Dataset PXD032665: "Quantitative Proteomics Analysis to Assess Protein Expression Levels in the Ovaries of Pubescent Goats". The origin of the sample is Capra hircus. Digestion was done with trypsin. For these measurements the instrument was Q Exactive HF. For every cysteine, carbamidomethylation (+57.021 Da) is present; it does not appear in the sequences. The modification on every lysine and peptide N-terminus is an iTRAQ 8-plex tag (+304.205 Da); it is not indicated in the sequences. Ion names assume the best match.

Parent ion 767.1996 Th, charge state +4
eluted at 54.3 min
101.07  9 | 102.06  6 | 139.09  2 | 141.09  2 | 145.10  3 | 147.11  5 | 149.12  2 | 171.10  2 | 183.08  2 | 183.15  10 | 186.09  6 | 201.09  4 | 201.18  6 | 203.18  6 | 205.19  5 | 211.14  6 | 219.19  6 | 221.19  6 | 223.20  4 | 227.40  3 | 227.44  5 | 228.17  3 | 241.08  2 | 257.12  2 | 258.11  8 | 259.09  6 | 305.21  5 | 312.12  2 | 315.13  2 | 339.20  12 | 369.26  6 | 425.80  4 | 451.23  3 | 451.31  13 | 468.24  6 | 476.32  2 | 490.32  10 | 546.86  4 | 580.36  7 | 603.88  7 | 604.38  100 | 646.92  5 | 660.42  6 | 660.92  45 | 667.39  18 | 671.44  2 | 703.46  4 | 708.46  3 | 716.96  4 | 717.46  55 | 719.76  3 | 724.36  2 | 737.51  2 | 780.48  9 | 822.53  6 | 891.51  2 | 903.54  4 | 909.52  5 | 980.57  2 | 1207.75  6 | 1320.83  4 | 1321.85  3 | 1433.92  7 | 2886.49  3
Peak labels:
451.31,y1
580.36,y2
667.39,y3
780.48,y4
909.52,y5
980.57,y6
737.51,b1
369.26,b1++
425.80,b2++
490.32,b3++
546.86,b4++
1207.75,b5
604.38,b5++
1320.83,b6
660.92,b6++
1433.92,b7
717.46,b7++
822.53,b9++
891.51,y5-H2O
708.46,b7-H2O++
183.08,int. EA-H2O
183.15,int. LP-CO
186.09,int. AN
201.09,int. EA
211.14,int. LP
257.12,int. ANA
315.13,int. EAN
339.20,int. PLQ
468.24,int. PLQE
101.07,Imm-Q
102.06,Imm-E
305.21,intact tag
Interpretation: KLELDILPLQEANAELSEK
Conf.: 99%
Mods: only the fixed ones; Formula: C116[13C]21H233N32[15N]3O42; Mass error: -3.1 ppm; Cleavages seen: 14 of 18; Stretches of unproven order: P8-L9, Q10-N13